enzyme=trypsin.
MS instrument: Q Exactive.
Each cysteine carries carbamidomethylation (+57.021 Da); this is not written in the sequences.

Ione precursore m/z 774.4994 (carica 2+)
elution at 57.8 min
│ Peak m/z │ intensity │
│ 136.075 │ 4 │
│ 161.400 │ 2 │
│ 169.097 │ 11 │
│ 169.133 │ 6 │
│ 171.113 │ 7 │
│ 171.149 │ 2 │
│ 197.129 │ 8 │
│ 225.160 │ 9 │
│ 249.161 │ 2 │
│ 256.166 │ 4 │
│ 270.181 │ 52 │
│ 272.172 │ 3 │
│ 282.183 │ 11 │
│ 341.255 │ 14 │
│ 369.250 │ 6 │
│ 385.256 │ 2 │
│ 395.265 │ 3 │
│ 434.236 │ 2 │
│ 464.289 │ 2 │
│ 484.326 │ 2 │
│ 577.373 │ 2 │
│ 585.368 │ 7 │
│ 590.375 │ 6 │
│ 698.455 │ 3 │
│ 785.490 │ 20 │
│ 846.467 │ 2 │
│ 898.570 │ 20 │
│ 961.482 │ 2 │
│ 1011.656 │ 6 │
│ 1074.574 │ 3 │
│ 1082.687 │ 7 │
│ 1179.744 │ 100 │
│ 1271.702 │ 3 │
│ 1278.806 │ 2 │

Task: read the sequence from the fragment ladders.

A precursor at m/z 774.4994 with charge 2+ means a neutral mass of 1546.984 Da.

Here is the y series, read from the C-terminus and starting from water plus a proton (19.018):
y2 272.172: +253.154 = a gap, perhaps P + R
y3 385.256: +113.084 = L/I
y4 484.326: +99.070 = V
y5 585.368: +101.042 = T
y6 698.455: +113.087 = L/I
y7 785.490: +87.035 = S
y8 898.570: +113.080 = L/I
y9 1011.656: +113.086 = L/I
y10 1082.687: +71.031 = A
y11 1179.744: +97.057 = P
y12 1278.806: +99.062 = V
Remaining mass between the last y ion and MH+: 269.19 = a gap, perhaps L/I + R

Here is the b series, read from the N-terminus and starting from a proton (1.007):
b2 171.113: +170.106 = a gap, perhaps A + V, or G + L/I
b3 270.181: +99.068 = V
b4 369.250: +99.069 = V

Combined: <gap 170.106>VVPALLSLTVL<gap 253.154>. These steps give only the mass of each gap. L = Leu or Ile.

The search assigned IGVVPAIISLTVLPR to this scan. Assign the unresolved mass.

- IG: calculated 170.106, observed 170.106
- PR: calculated 253.154, observed 253.154
The whole peptide comes to 1546.981 Da, against 1546.984 measured.

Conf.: 99%
Fragment matches: {"y2": 272.172, "y3": 385.256, "y4": 484.326, "y5": 585.368, "y6": 698.455, "y7": 785.490, "y8": 898.570, "y9": 1011.656, "y10": 1082.687, "y11": 1179.744, "y11 2+": 590.375, "y12": 1278.806, "b2": 171.113, "b3": 270.181, "b4": 369.250, "a4": 341.255, "internal PA": 169.097, "internal VP-CO": 169.133, "internal VP": 197.129, "internal GVV": 256.166, "internal PAI": 282.183, "internal PAII": 395.265}